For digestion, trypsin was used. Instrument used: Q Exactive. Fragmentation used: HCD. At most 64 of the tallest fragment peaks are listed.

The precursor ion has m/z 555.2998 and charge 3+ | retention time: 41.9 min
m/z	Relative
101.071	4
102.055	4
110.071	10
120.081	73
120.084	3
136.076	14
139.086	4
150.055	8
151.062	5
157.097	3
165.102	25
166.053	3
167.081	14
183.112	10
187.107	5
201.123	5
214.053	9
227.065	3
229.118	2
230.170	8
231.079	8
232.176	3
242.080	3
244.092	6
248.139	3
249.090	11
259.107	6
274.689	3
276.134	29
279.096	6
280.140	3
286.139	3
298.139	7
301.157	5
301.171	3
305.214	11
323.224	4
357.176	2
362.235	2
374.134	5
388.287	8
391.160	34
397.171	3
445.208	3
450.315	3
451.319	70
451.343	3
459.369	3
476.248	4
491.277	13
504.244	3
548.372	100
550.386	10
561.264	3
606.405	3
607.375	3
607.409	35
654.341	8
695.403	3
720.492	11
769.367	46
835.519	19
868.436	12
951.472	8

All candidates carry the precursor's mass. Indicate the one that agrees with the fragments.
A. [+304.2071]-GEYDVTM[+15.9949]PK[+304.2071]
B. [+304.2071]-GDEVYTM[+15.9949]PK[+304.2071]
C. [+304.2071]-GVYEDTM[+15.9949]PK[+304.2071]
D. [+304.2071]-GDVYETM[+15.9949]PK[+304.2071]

It's A: [+304.2071]-GEYDVTM[+15.9949]PK[+304.2071].

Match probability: 99%
Marked peaks:
m/z 102.055: E immonium
m/z 136.076: Y immonium
m/z 274.689: y_2++
m/z 305.214: cleaved tag
m/z 362.235: b_1+
m/z 445.208: internal-VTM[+15.9949]P
m/z 451.319: y_1+
m/z 491.277: b_2+
m/z 548.372: y_2+
m/z 654.341: b_3+
m/z 695.403: y_3+
m/z 769.367: b_4+
m/z 868.436: b_5+
m/z 951.472: b_6-H2O+